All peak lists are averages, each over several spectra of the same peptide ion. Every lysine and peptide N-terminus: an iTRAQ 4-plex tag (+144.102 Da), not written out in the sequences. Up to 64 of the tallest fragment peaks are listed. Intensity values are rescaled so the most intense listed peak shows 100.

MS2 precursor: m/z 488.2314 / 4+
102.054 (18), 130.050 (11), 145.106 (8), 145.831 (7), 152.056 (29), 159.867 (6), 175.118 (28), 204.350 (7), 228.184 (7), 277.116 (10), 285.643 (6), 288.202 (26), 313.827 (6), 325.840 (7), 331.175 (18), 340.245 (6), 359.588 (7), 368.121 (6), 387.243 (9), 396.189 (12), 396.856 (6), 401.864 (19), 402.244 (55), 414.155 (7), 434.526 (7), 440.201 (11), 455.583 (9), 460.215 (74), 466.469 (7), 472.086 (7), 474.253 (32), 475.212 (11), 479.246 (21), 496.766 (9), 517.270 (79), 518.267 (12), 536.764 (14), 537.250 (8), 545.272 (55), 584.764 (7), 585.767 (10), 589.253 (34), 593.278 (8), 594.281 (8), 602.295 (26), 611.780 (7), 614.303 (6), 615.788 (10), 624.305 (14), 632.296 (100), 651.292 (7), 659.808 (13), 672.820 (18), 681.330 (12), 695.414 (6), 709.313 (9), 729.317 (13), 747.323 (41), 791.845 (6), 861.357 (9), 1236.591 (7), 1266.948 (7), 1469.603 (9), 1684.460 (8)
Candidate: GEEENKNNDDDNLR (very strong, 99%)
Monoisotopic mass: 1948.8966 Da; Matched intensity: 66%; Backbone bonds with an ion: 11 of 13; Order not fixed by the main ion series: G1-E2, K6-N7
Peaks accounted for: Imm-E 102.054; intact tag 145.106; y1 175.118; y2 288.202; b2 331.175; int NK 387.243; y3 402.244; b3 460.215; b6-H2O(2+) 479.246; y4 517.270; y4 iso1 518.267; b7-NH3(2+) 536.764; b7(2+) 545.272; b4 589.253; b8(2+) 602.295; y9-NH3(2+) 615.788; y9(2+) 624.305; y5 632.296; b9-NH3(2+) 651.292; b9(2+) 659.808; y10-NH3(2+) 672.820; y10(2+) 681.330; y6-H2O 729.317; y6 747.323

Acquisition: organism=Plasmodium falciparum. Ion dissociation was performed by HCD.